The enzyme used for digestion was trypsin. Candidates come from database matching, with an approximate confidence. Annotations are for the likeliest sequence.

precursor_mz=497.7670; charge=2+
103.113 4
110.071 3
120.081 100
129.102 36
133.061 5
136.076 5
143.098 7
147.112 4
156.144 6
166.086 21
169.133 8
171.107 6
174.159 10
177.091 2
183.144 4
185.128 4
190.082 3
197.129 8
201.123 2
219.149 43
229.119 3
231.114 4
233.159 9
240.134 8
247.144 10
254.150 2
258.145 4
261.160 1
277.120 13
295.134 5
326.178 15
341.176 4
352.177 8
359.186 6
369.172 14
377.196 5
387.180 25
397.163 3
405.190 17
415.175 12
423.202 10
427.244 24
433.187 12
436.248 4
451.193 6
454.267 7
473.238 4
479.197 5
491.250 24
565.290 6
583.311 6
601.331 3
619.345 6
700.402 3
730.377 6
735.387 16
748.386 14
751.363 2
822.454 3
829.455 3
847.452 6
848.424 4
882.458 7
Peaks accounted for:
- imm F, 120.081
- y1, 166.086
- internal PV-CO, 169.133
- internal PV, 197.129
- internal VE-CO, 201.123
- a2, 219.149
- internal VE, 229.119
- internal EK-H2O, 240.134
- b2, 247.144
- internal EK, 258.145
- y2-H2O, 277.120
- internal VEKP, 454.267
- y4-H2O, 473.238
- y4, 491.250
- b5, 601.331
- y5, 619.345
- b6, 700.402
- y6-H2O, 730.377
- y6, 748.386
- y7, 847.452
Putative IDs:
1. FVEKPVEF, 0.99
Monoisotopic mass: 993.5171 Da | Error: +2.3 ppm | Explained intensity: 47% | Bonds covered: 7 of 7 | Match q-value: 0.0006 | Neutral mass: 993.519 Da